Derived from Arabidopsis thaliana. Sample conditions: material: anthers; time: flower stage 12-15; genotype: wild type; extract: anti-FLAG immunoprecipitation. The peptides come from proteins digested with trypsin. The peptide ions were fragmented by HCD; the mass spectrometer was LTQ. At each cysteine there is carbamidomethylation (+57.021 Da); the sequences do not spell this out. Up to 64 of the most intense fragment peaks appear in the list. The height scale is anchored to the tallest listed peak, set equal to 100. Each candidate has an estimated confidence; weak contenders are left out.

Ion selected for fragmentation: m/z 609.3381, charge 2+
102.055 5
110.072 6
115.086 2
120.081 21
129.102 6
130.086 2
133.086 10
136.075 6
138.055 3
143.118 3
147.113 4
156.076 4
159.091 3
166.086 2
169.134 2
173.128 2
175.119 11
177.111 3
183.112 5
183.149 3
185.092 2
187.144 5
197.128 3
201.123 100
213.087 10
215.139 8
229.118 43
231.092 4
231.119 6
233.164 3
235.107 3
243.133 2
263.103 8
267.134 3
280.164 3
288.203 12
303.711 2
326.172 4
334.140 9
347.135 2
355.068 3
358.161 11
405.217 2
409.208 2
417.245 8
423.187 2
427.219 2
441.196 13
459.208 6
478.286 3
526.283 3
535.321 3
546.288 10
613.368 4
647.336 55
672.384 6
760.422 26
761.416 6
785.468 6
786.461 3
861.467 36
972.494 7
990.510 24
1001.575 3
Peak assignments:
120.081 F immonium
546.288 b5
334.140 b3
263.103 b2
129.102 y1-H2O
672.384 y6
110.072 H immonium
785.468 y7
147.113 y1
535.321 y5
235.107 a2
478.286 y9++
130.086 y1-NH3
What it could be: {"FDAVIHFAGLK": 0.90}
PTMs: none
Explained intensity: 15%
Precursor neutral mass: 1216.662 Da
Probably co-isolated: DLETITEELR [z=2] - y1 175.119, b2 229.118, y2 288.203, b3 358.161, y3 417.245, b4 459.208, y5 647.336, y6 760.422, y7 861.467, y8 990.510